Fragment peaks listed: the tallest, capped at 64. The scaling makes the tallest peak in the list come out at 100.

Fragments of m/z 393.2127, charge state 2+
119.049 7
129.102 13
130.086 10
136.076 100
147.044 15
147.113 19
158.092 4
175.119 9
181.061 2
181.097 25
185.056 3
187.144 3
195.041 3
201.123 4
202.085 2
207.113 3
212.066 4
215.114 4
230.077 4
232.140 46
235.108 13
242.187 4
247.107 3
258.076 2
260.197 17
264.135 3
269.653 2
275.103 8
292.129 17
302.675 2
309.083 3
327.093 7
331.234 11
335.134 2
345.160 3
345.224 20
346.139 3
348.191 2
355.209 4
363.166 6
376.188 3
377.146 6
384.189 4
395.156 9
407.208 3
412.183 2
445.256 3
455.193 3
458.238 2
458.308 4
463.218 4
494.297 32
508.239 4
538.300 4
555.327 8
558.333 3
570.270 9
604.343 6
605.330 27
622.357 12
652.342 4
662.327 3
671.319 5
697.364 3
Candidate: YQYALK
Match probability: 99%
Source protein: Protein TANC2 (TANC2, Q9HCD6); Taxon: Homo sapiens; Residues whose order the peaks leave open: none
Annotated peaks:
y_1 +K	147.113
y_2 +L	260.197
y_3 +A	331.234
y_4 +Y	494.297
y_5 +Q	622.357
b_2 +YQ	292.129
b_3 +Y	455.193
y_1-18	129.102
y_1-17	130.086
y_2-18	242.187
y_5-17	605.330
b_2-17	275.103
a_2	264.135
internal-YA-28	207.113
internal-YA	235.108
internal-YAL	348.191
internal-QYA	363.166
imm(Y)	136.076

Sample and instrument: The analysed material came from Homo sapiens. Digestion: trypsin. How were the ions fragmented? By HCD.